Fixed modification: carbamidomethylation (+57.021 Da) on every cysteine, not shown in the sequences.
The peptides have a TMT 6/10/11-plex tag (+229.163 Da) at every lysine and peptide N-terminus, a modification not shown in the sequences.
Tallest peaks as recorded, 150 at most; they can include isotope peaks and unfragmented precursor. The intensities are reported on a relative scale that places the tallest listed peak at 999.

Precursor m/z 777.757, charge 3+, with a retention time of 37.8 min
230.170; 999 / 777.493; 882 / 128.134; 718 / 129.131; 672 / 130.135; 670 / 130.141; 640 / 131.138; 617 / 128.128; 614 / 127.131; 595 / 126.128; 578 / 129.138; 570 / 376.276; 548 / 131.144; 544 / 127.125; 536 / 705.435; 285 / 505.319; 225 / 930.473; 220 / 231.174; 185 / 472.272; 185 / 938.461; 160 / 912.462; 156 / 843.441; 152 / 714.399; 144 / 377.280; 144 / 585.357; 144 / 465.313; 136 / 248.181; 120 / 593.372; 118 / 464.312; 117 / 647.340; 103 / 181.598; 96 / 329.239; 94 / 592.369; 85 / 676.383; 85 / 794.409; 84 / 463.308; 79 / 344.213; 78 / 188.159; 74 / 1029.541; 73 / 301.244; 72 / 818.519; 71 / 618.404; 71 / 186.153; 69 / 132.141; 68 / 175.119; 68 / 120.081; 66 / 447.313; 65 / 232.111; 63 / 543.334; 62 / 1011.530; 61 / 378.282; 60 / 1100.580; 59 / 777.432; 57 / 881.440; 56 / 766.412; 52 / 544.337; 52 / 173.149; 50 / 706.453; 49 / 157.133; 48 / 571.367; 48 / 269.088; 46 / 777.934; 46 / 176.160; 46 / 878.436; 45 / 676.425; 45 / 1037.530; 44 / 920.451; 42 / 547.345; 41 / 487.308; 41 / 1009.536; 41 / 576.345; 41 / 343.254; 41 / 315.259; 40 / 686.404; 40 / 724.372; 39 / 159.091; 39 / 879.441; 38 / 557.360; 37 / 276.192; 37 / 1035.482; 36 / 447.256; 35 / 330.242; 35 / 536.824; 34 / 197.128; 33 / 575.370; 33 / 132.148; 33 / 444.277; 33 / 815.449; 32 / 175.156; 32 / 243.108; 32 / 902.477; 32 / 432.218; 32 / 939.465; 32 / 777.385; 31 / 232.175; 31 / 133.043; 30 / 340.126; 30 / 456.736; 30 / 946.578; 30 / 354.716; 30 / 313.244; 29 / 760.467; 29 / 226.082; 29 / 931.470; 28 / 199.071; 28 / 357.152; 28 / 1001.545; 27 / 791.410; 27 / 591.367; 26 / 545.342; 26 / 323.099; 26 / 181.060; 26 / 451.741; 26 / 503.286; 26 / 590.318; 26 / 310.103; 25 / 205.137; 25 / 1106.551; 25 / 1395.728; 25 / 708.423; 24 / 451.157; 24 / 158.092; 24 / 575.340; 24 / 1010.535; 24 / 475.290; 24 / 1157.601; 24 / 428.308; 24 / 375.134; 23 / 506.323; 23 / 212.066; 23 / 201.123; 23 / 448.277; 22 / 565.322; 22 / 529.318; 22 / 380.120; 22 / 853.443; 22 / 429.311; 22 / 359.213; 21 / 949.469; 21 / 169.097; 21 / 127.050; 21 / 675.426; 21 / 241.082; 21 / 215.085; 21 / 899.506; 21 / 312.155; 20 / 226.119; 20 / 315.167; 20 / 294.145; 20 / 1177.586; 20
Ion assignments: 126.128 = reporter, 127.125 = reporter, 127.131 = reporter, 128.128 = reporter, 128.134 = reporter, 129.131 = reporter, 129.138 = reporter, 130.135 = reporter, 130.141 = reporter, 131.138 = reporter, 131.144 = reporter, 132.141 = reporter isotope, 132.148 = reporter isotope, 230.170 = cleaved tag, 231.174 = cleaved tag isotope, 232.175 = cleaved tag 2nd isotope, 243.108 = internal AGN, 315.167 = internal SVAG, 344.213 = b1, 357.152 = internal NNQ, 376.276 = y1, 377.280 = y1 isotope, 378.282 = y1 2nd isotope, 444.277 = a2, 472.272 = b2, 487.308 = y2-H2O, 505.319 = y2, 506.323 = y2 isotope, 557.360 = a3, 585.357 = b3, 618.404 = y3, 686.404 = a4, 705.435 = y4, 714.399 = b4, 815.449 = a5, 818.519 = y5, 843.441 = b5, 902.477 = a6, 912.462 = b6-H2O, 930.473 = b6, 931.470 = b6 isotope, 946.578 = y6, 1001.545 = a7, 1011.530 = b7-H2O, 1029.541 = b7, 1100.580 = b8, 1157.601 = b9
ID: NQLEESVAGNNQISLEK (very strong, 99%)
PTMs: only the fixed ones
Cleavages seen: 15 of 16
Residues the ladder does not order: none

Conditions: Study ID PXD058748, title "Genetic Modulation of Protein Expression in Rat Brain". Species: Rattus norvegicus. Sample conditions: material: whole brain. For digestion, trypsin was used. Recorded with HCD fragmentation (instrument: Orbitrap Fusion).